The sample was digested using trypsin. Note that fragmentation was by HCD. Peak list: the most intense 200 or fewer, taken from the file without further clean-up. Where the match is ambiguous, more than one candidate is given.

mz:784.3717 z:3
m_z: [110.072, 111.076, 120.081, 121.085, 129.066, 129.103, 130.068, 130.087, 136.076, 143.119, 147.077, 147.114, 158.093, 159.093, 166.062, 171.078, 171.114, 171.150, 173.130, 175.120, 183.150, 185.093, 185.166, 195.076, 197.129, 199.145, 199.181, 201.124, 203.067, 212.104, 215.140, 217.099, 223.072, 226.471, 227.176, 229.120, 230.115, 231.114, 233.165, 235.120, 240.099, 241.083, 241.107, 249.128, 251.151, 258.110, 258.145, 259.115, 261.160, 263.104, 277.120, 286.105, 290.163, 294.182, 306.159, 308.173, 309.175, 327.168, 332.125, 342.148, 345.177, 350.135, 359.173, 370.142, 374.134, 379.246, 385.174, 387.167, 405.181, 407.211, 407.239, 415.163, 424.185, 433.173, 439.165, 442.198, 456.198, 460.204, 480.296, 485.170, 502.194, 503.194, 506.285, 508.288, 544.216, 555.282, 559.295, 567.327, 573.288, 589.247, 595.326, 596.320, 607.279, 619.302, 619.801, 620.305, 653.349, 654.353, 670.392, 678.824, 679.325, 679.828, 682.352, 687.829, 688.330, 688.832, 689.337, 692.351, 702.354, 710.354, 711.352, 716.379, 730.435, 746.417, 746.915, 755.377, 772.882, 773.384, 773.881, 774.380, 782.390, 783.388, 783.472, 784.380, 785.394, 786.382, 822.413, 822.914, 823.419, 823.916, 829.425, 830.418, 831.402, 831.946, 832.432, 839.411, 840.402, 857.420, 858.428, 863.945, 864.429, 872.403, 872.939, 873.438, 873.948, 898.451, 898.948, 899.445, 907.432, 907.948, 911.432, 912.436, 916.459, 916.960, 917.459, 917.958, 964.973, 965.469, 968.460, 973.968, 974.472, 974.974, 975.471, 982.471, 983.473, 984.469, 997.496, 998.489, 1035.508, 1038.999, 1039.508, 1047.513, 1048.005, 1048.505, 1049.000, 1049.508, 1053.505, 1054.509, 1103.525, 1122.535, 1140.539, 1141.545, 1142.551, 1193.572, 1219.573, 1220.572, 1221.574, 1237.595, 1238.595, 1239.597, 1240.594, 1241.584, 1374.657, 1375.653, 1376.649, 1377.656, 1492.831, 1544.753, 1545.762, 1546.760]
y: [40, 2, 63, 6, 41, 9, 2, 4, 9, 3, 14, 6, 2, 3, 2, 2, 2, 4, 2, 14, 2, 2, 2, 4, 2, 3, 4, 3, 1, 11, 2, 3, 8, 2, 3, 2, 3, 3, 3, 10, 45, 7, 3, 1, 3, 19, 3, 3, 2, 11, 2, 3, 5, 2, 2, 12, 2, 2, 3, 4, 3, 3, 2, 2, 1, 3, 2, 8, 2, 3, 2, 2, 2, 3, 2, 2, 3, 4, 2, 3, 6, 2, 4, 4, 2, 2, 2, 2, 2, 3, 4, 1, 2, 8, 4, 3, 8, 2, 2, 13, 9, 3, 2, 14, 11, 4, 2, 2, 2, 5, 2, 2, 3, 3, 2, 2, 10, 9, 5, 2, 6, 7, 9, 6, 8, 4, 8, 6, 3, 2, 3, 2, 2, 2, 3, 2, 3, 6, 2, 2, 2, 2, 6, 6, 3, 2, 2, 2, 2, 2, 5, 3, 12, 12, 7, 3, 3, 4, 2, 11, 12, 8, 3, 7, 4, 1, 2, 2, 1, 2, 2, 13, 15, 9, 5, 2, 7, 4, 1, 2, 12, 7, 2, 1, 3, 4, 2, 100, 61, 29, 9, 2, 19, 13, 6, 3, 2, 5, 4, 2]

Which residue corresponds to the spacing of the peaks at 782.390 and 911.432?
The spacing of 129.042 matches glutamate (E), whose residue mass is 129.043.

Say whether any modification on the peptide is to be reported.
No reportable modification.

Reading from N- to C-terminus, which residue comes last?
R, arginine.

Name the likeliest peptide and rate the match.
EQFDSTVGIHPSAAEEFVTMR
How sure: 0.99
Other contenders: none found

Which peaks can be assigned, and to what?
110.072 immonium H
111.076 immonium H isotope
120.081 immonium F
121.085 immonium F isotope
143.119 int(GI-CO)
158.093 y1-NH3
171.114 int(GI)
173.130 int(TV-CO)
175.120 y1
185.093 int(PS)
201.124 int(TV)
203.067 int(DS)
230.115 a2
235.120 int(HP)
240.099 b2-H2O
241.083 b2-NH3
251.151 int(IH)
258.110 b2
258.145 int(TVG)
259.115 b2 isotope
263.104 int(FD)
277.120 int(EF)
306.159 y2
308.173 int(GIH)
309.175 int(GIH) isotope
327.168 int(PSAA)
332.125 int(FDS-H2O)
345.177 int(STVG)
350.135 int(FDS)
387.167 b3-H2O
405.181 b3
407.211 y3
407.239 int(VGIH)
502.194 b4-H2O
503.194 b4-H2O isotope
506.285 y4
619.302 y11²⁺
619.801 y11²⁺ isotope
620.305 y11²⁺ 2nd isotope
653.349 y5
654.353 y5 isotope
678.824 y12-H2O²⁺
679.325 y12-H2O²⁺ isotope
679.828 y12-H2O²⁺ 2nd isotope
687.829 y12²⁺
688.330 y12²⁺ isotope
688.832 y12²⁺ 2nd isotope
689.337 y12²⁺ 3rd isotope
772.882 y14²⁺
773.384 y14²⁺ isotope
773.881 y14²⁺ 2nd isotope
774.380 y14²⁺ 3rd isotope
782.390 y6
822.413 y15²⁺
822.914 y15²⁺ isotope
823.419 y15²⁺ 2nd isotope
823.916 y15²⁺ 3rd isotope
863.945 y16-H2O²⁺
864.429 y16-NH3²⁺
872.939 y16²⁺
873.438 y16²⁺ isotope
907.948 y17-NH3²⁺
911.432 y7
912.436 y7 isotope
916.459 y17²⁺
916.960 y17²⁺ isotope
917.459 y17²⁺ 2nd isotope
917.958 y17²⁺ 3rd isotope
964.973 y18-H2O²⁺
965.469 y18-H2O²⁺ isotope
973.968 y18²⁺
974.472 y18²⁺ isotope
974.974 y18²⁺ 2nd isotope
975.471 y18²⁺ 3rd isotope
982.471 y8
983.473 y8 isotope
984.469 y8 2nd isotope
1035.508 y9-H2O
1038.999 y19-NH3²⁺
1039.508 y19-NH3²⁺ isotope
1047.513 y19²⁺
1048.005 y19²⁺ isotope
1048.505 y19²⁺ 2nd isotope
1049.000 y19²⁺ 3rd isotope
1053.505 y9
1054.509 y9 isotope
1122.535 y10-H2O
1140.539 y10
1141.545 y10 isotope
1142.551 y10 2nd isotope
1193.572 b11-H2O
1219.573 y11-H2O
1220.572 y11-NH3
1221.574 y11-NH3 isotope
1237.595 y11
1238.595 y11 isotope
1239.597 y11 2nd isotope
1240.594 y11 3rd isotope
1374.657 y12
1375.653 y12 isotope
1376.649 y12 2nd isotope
1377.656 y12 3rd isotope
1544.753 y14
1545.762 y14 isotope
1546.760 y14 2nd isotope

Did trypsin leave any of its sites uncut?
No missed cleavages.

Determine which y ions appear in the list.
y1, y2, y3, y4, y5, y6, y7, y8, y9, y10, y11, y12, y14, y15, y16, y17, y18 and y19.